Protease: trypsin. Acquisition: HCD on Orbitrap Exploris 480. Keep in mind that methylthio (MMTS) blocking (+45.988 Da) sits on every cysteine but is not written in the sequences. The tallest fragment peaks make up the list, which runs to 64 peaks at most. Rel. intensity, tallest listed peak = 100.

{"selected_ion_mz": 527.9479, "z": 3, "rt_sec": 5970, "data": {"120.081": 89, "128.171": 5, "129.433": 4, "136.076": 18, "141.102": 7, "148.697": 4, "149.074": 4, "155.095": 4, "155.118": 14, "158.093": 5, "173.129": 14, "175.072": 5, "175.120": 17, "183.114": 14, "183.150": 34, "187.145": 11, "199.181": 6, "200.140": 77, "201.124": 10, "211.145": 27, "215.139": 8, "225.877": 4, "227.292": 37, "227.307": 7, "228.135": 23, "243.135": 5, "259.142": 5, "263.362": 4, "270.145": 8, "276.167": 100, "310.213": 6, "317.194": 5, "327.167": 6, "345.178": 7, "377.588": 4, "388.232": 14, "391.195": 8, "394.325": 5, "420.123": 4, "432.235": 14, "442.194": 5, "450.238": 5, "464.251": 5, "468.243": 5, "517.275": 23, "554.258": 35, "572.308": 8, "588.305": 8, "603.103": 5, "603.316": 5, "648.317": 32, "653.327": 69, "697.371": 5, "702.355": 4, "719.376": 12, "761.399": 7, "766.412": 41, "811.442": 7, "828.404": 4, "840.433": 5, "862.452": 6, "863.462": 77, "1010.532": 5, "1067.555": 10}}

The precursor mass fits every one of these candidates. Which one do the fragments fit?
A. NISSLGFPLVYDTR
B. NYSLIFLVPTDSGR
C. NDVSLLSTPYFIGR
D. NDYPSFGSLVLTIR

Chosen: A (NISSLGFPLVYDTR).

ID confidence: firm, 99%
Peaks accounted for: 120.08 -> Imm-F; 136.08 -> Imm-Y; 158.09 -> y1-NH3; 173.13 -> IS-CO internal; 175.07 -> SS internal; 175.12 -> y1; 183.11 -> IS-H2O internal; 183.15 -> PL-CO internal; 200.14 -> a2; 201.12 -> IS internal; 211.15 -> PL internal; 228.14 -> b2; 259.14 -> y2-NH3; 276.17 -> y2; 310.21 -> PLV internal; 327.17 -> y5²⁺; 345.18 -> SSLG internal; 391.20 -> y3; 432.24 -> y7²⁺; 554.26 -> y4; 572.31 -> b6; 588.31 -> PLVYD internal; 653.33 -> y5; 702.36 -> b7-NH3; 719.38 -> b7; 766.41 -> y6; 863.46 -> y7; 1010.53 -> y8; 1067.56 -> y9